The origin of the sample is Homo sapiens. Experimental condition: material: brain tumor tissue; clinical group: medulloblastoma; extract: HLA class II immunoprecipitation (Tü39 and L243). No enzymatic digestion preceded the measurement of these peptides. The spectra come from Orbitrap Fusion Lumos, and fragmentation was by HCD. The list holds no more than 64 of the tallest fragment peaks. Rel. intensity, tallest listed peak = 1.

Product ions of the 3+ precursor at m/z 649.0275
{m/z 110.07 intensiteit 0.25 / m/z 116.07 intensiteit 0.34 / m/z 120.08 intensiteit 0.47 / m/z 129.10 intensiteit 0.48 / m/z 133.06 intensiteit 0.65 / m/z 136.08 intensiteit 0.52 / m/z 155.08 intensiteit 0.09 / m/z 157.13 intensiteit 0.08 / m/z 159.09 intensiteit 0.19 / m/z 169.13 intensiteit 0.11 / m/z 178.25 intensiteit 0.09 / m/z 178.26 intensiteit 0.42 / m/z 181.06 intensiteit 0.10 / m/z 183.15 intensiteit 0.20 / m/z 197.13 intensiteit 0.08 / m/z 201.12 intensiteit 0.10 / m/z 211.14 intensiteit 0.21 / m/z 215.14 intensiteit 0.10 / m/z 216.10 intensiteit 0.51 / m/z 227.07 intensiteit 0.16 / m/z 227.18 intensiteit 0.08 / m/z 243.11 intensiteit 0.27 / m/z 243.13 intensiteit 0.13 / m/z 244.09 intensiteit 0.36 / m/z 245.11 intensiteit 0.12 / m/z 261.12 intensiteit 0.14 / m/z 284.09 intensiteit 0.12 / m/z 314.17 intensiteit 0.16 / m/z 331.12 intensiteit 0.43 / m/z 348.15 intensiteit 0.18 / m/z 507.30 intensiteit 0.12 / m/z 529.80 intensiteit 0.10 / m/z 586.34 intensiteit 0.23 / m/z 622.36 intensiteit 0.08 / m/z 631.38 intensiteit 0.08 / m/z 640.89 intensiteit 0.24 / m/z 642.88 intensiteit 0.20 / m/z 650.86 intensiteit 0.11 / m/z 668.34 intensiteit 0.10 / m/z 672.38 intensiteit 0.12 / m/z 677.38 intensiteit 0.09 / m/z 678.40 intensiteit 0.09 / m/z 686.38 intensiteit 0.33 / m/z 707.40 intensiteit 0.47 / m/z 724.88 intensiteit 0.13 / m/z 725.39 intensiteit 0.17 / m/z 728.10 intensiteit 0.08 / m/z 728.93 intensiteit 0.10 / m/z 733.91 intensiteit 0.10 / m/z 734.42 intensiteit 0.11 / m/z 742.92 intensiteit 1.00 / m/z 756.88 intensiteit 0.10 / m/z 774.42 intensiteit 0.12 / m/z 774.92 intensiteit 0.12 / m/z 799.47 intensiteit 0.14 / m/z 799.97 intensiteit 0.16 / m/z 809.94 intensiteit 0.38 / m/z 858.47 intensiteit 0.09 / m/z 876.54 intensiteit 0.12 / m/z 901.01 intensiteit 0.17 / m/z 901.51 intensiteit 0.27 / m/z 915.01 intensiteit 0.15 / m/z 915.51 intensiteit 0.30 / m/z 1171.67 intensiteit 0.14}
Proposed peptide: LPVKKFESEILEAISQN [very high]
Molecular formula: C88H145N21O28 | Calculated mass: 1944.0568 Da | Precursor error: +2.0 ppm | Share of listed intensity explained: 43% | Bonds covered: 9 of 16 | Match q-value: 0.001 | Organism: Homo sapiens
Ions assigned:
F immonium	120.08
y1	133.06
a2	183.15
b2	211.14
y2-H2O	243.11
y2-NH3	244.09
y2	261.12
int LEA	314.17
y3-NH3	331.12
y3	348.15
b9 2+	529.80
b10 2+	586.34
b11 2+	642.88
b12 2+	707.40
b13-H2O 2+	733.91
b13-H2O 2+ isotope	734.42
b13 2+	742.92
b14 2+	799.47
b14 2+ isotope	799.97
b10	1171.67